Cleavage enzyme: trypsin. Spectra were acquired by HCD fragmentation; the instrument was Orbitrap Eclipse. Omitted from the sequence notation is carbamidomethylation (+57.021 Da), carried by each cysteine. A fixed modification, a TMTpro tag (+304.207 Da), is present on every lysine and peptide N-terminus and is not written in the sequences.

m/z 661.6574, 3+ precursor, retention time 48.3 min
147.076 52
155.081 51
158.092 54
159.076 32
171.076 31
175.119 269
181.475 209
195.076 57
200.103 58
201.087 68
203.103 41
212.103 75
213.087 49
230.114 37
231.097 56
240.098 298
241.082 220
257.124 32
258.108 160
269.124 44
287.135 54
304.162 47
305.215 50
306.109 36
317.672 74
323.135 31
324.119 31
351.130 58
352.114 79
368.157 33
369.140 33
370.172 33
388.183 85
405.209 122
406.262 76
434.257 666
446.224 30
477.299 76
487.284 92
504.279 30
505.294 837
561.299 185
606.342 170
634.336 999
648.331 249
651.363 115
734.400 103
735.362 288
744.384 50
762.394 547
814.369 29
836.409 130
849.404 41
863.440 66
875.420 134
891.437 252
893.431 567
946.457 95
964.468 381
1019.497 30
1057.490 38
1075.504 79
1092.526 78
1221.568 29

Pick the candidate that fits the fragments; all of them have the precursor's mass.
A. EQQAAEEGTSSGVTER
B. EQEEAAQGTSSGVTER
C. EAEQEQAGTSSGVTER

Answer C: EAEQEQAGTSSGVTER. The matched b and y ions number 10 for A, 12 for B and 18 for C.

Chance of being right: 99%
Peak labels: 158.092 [y1-NH3], 159.076 [int GT], 175.119 [y1], 200.103 [int QA], 201.087 [int AE], 203.103 [int TE-CO], 212.103 [int AGT-H2O], 213.087 [int TE-H2O], 230.114 [int AGT], 231.097 [int TE], 240.098 [int EQ-H2O], 257.124 [int QAG], 258.108 [int EQ], 287.135 [y2-NH3], 304.162 [y2], 305.215 [cleaved tag], 388.183 [y3-NH3], 405.209 [y3], 406.262 [a1], 434.257 [b1], 477.299 [a2], 487.284 [b2-H2O], 504.279 [y4], 505.294 [b2], 561.299 [y5], 606.342 [a3], 634.336 [b3], 648.331 [y6], 734.400 [a4], 735.362 [y7], 744.384 [b4-H2O], 762.394 [b4], 836.409 [y8], 863.440 [a5], 875.420 [y9-H2O], 891.437 [b5], 893.431 [y9], 946.457 [y10-H2O], 964.468 [y10], 1019.497 [b6], 1075.504 [y11-NH3], 1092.526 [y11], 1221.568 [y12]